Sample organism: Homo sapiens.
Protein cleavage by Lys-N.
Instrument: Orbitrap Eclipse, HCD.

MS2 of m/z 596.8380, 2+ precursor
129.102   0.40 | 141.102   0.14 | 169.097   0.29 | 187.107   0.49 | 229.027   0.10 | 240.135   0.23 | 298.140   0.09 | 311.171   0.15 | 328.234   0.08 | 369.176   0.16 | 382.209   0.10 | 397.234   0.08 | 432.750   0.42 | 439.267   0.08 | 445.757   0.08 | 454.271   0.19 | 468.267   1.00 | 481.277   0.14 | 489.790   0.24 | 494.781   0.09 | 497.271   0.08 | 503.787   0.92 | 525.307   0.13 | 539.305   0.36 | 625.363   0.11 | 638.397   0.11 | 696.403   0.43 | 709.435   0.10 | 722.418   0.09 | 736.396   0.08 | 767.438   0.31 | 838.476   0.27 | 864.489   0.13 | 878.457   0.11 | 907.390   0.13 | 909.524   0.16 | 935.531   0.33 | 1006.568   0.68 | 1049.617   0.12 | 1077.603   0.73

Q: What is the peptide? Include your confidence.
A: KAKPAEAPAAAAP (confidence 99%)

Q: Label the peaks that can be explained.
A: y2 187.107 | y6 497.271 | b3 328.234 | b6 625.363 | b7 696.403 | b8++ 397.234 | b9 864.489 | b9++ 432.750 | b10 935.531 | b10++ 468.267 | b11 1006.568 | b11++ 503.787 | b12 1077.603 | b12++ 539.305 | y2-H2O 169.097 | y3-H2O 240.135 | y4-H2O 311.171 | b11-H2O++ 494.781 | int(PAE) 298.140 | int(PAEA) 369.176 | int(PAAAA) 382.209

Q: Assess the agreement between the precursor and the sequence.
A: Theory gives m/z 596.8379; the error is then +0.2 ppm.